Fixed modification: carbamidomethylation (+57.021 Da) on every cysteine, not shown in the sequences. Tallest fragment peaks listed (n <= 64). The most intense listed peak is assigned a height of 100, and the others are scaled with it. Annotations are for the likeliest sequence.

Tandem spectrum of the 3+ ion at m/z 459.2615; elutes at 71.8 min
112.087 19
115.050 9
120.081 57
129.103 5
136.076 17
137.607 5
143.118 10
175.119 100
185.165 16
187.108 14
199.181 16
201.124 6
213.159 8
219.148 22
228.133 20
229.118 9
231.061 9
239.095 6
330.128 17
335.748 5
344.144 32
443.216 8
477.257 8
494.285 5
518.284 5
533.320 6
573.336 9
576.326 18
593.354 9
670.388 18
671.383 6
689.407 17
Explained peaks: 175.119 y1, 494.285 y3, 593.354 y4, 518.284 y8(2+), 115.050 b2, 228.133 b3, 477.257 y3-NH3, 576.326 y4-NH3, 689.407 y5-NH3, 185.165 VI-CO internal, 201.124 ID-CO internal, 213.159 VI internal, 229.118 ID internal, 231.061 DD internal, 330.128 DDV internal, 344.144 IDD internal, 443.216 IDDV internal, 112.087 imm(R-NH3), 136.076 imm(Y)
Putative peptide: GGIIDDVIVYRR
Probability correct: 99%
Theoretical neutral mass: 1374.7619 Da
Measured neutral mass: 1374.763 Da
Stretches of unproven order: D5-I8, Y10-R11

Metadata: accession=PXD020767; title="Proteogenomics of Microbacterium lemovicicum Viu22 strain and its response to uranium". Sample origin: Microbacterium sp. LEw-1055. Conditions of this sample: strain: Viu22. The protein sample was treated with trypsin for digestion. MS/MS acquired on Q Exactive HF.